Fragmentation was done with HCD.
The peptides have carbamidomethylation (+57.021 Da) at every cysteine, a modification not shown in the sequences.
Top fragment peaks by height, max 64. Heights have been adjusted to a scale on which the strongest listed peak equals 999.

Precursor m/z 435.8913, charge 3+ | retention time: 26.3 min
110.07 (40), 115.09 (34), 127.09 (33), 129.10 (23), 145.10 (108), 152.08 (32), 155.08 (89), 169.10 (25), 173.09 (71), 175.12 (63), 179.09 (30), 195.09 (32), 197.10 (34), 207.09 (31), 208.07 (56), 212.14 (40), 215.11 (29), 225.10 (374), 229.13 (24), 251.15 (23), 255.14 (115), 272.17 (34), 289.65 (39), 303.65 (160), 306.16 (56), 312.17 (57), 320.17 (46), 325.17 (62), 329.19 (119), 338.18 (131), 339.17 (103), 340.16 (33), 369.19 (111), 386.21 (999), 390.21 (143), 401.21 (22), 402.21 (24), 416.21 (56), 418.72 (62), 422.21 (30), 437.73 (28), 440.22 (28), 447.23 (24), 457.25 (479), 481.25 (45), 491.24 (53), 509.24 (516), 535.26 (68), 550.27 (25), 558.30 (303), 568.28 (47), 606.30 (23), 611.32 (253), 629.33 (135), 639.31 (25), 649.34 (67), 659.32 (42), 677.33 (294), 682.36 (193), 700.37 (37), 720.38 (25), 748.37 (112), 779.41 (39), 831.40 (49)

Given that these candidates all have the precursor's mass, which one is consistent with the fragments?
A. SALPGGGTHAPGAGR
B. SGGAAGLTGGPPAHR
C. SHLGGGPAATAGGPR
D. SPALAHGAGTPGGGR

C (SHLGGGPAATAGGPR). How many b and y ions match? 3 for A, 1 for B, 17 for C and 1 for D.

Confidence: very strong, 99%
Peak labels: [(110.07, "immonium H"), (127.09, "internal GP-CO"), (145.10, "internal AT-CO"), (155.08, "internal GP"), (169.10, "internal PA"), (173.09, "internal AT"), (175.12, "y1"), (197.10, "a2"), (207.09, "b2-H2O"), (225.10, "b2"), (229.13, "y5^2"), (251.15, "internal HL"), (255.14, "y2-NH3"), (272.17, "y2"), (303.65, "b7^2"), (306.16, "y7-H2O^2"), (312.17, "y3-NH3"), (320.17, "b3-H2O"), (329.19, "y3"), (338.18, "b3"), (339.17, "b8^2"), (369.19, "y4-NH3"), (386.21, "y4"), (390.21, "y9-H2O^2"), (416.21, "b10-H2O^2"), (418.72, "y10-H2O^2"), (440.22, "y5-NH3"), (447.23, "y11-H2O^2"), (457.25, "y5"), (481.25, "a6"), (491.24, "b6-H2O"), (509.24, "b6"), (558.30, "y6"), (606.30, "b7"), (611.32, "y7-H2O"), (629.33, "y7"), (649.34, "a8"), (659.32, "b8-H2O"), (677.33, "b8"), (682.36, "y8-H2O"), (700.37, "y8"), (720.38, "a9"), (748.37, "b9"), (779.41, "y9-H2O"), (831.40, "b10-H2O")]